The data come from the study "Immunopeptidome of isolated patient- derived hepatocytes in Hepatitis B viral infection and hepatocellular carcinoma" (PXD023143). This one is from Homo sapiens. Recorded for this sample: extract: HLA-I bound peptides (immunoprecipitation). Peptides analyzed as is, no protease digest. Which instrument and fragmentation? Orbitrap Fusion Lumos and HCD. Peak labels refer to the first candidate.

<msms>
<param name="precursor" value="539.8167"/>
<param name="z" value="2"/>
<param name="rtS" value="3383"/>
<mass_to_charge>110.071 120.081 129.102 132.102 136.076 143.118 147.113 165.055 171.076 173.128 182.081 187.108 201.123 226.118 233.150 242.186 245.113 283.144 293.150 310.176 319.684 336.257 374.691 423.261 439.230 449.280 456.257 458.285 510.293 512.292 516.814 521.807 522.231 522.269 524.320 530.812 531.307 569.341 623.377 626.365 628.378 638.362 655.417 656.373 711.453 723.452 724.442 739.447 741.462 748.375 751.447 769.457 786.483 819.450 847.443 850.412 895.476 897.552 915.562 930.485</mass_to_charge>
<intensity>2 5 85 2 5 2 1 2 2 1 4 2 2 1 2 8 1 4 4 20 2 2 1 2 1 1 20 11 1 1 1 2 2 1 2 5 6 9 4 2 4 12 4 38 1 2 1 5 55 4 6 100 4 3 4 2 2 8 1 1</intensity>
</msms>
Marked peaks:
182.081 y(1)
310.176 y(2)
423.261 y(3)
510.293 y(4)
623.377 y(5)
456.257 b(4)
569.341 b(5)
656.373 b(6)
769.457 b(7)
897.552 b(8)
449.280 b(8)^2
293.150 y(2)-NH3
439.230 b(4)-NH3
638.362 b(6)-H2O
319.684 b(6)-H2O^2
751.447 b(7)-H2O
628.378 a(6)
741.462 a(7)
530.812 precursor-H2O^2
531.307 precursor-NH3^2
173.128 internal LS-CO
201.123 internal LS
242.186 internal LK
136.076 imm. Y
Proposed peptide: RALDLSLKY
Certainty: confident, 99%
PTMs: none
Molecular formula: C49H83N13O14
Theoretical neutral mass: 1077.6182 Da
From protein: Inter-alpha-trypsin inhibitor heavy chain H3 (ITIH3, Q06033)
Residues: 584-592
Species: Homo sapiens
Precursor neutral mass: 1077.619 Da
Order taken from the database: R1-D4